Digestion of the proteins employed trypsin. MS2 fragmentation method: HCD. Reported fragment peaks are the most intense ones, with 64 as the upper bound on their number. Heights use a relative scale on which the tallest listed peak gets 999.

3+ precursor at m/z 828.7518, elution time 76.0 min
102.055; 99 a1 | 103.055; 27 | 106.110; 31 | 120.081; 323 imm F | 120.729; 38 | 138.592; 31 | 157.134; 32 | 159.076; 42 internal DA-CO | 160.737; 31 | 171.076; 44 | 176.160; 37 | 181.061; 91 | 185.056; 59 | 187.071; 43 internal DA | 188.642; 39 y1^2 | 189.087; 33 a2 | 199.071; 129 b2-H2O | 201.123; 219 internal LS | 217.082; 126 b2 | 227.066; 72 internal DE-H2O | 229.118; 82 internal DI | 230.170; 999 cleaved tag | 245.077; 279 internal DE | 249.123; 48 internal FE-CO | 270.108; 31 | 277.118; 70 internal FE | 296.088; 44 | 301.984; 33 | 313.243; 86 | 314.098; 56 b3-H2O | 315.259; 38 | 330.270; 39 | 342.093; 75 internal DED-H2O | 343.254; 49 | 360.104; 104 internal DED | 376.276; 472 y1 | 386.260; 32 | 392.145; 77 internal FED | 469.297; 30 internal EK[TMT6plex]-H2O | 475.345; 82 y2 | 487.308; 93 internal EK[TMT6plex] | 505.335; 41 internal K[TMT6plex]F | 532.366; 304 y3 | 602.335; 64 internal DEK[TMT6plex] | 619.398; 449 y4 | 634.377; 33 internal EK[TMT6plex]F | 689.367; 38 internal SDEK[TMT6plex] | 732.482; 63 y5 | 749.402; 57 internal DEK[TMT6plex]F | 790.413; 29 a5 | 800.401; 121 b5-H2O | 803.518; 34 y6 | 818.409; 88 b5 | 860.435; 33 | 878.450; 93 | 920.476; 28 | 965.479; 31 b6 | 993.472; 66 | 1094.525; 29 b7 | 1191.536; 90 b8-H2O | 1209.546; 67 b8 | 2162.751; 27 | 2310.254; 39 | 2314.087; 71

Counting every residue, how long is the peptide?
Residue count: 18.

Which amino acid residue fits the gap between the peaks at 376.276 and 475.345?
The residue mass of valine (V) is 99.068, which matches the gap of 99.069.

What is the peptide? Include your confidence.
ESDEK[TMT6plex]FEDIDEDALSGVK[TMT6plex] (99%)

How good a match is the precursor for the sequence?
The calculated value is m/z 828.7513, and the resulting error is +0.6 ppm.

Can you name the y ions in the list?
y1, y2, y3, y4, y5 and y6.

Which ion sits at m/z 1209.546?
The signal at m/z 1209.546 corresponds to b8, namely the first 8 residues (ESDEKFED), charge 1+.